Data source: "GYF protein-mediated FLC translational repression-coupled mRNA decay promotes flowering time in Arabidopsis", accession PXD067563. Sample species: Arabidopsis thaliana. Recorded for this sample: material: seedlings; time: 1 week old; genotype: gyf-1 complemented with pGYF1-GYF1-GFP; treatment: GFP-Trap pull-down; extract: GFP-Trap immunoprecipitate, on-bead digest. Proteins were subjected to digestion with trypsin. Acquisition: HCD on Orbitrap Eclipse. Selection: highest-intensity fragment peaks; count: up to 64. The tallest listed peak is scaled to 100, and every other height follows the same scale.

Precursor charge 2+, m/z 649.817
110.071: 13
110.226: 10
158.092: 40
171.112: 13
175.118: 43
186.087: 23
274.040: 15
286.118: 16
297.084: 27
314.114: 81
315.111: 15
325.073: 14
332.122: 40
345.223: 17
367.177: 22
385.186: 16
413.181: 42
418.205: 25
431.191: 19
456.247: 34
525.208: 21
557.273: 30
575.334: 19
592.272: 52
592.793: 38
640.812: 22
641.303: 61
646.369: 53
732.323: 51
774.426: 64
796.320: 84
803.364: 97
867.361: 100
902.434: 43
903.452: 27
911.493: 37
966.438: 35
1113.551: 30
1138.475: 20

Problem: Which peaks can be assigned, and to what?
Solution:
y7: 774.426
parent-NH3(2+): 641.303
y6: 646.369
y1: 175.118
a2: 158.092
y11(2+): 592.793
y8: 911.493
y8(2+): 456.247
y10: 1113.551
y10(2+): 557.273
b2: 186.087
parent-H2O(2+): 640.812
b5: 525.208
y5: 575.334
y3: 345.223
Imm-H: 110.071

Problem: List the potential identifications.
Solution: NASDHQAVMGLR
Match confidence: secure

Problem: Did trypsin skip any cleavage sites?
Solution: None were missed.